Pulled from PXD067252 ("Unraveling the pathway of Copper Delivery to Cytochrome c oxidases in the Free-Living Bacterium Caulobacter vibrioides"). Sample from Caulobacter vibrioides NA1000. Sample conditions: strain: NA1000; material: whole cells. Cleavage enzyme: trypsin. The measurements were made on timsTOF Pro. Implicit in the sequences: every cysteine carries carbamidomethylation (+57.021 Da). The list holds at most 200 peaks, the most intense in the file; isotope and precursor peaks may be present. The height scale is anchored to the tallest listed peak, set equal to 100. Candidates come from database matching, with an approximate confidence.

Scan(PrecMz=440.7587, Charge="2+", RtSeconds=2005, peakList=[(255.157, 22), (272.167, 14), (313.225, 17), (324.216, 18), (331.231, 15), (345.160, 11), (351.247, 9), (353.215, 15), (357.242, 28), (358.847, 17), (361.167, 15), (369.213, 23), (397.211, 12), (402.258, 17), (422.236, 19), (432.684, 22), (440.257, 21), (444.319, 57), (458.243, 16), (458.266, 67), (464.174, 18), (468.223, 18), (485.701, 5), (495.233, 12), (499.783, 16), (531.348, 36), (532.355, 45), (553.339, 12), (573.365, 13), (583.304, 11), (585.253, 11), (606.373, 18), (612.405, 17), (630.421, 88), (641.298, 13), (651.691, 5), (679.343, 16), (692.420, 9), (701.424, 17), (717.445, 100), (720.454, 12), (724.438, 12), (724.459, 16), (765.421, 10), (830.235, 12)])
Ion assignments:
331.231: y3
444.319: y4
531.348: y5
612.405: y6-H2O
630.421: y6
717.445: y7
Peptide call: YSVSLALK (almost certain)
Mods: none; Calculated mass: 879.5066 Da; Error: -4.2 ppm; Backbone bonds with an ion: 5 of 7; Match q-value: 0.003; Protein match: TonB-dependent outer membrane channel HutA (hutA, A0A0H3CA06); Species: Caulobacter vibrioides; Measured neutral mass: 879.503 Da; Termini: one end was not made by the enzyme; Stretches of unproven order: A6-K8